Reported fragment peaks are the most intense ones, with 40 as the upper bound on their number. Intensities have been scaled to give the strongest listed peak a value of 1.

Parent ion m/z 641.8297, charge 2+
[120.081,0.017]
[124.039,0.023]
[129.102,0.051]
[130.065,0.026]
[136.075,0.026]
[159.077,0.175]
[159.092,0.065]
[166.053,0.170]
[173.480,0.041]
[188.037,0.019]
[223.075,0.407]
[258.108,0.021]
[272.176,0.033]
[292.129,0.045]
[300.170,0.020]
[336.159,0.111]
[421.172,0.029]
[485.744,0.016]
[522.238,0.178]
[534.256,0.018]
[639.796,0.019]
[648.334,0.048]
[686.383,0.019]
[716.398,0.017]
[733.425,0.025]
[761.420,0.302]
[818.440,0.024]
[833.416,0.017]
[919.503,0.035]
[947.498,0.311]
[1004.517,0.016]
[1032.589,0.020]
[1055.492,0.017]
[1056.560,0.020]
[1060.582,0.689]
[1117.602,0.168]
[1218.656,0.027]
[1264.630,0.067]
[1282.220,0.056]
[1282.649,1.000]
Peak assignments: {"166.053": "y1 +M[+15.9949]", "223.075": "y2 +G", "336.159": "y3 +I", "522.238": "y4 +W", "1055.492": "y8", "648.334": "b5", "761.420": "b6 +I", "947.498": "b7 +W", "1060.582": "b8 +I", "1117.602": "b9 +G", "159.077": "y2-CH4SO", "733.425": "a6", "919.503": "a7", "1032.589": "a8", "1282.649": "prec", "258.108": "int(QE)", "272.176": "int(IW-CO)", "292.129": "int(YQ)", "300.170": "int(IW)", "421.172": "int(YQE)", "534.256": "int(YQEI)", "136.075": "Y immonium", "159.092": "W immonium"}
Leading candidate: KVYQEIWIGM[+15.9949] (confidence 0.99)
Modified residues: oxidation on M10; Molecular formula: C60H91N13O16S; Theoretical neutral mass: 1281.6427 Da; Precursor error: +1.6 ppm; Share of listed intensity explained: 89%; From protein: ATP synthase F(0) complex subunit j, mitochondrial (ATP5MJ, P56378); Species: Homo sapiens; Neutral mass: 1281.645 Da; Residues whose order the peaks leave open: K1-V2, Y3-E5

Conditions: Derived from Homo sapiens. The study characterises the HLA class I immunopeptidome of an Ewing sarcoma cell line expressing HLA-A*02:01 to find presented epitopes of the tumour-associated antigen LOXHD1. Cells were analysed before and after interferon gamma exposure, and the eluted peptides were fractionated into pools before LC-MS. The sample: run type: fraction series; strain: SK-N-MC expressing HLA-A*02:01; material: cells; health: Ewing sarcoma; treatment: untreated; extract: HLA class I peptides (bb7.2 immunoprecipitation); fraction: 2. Take into account that no protease digestion was applied to these peptides. The mass spectrometer used for acquisition was Orbitrap Fusion.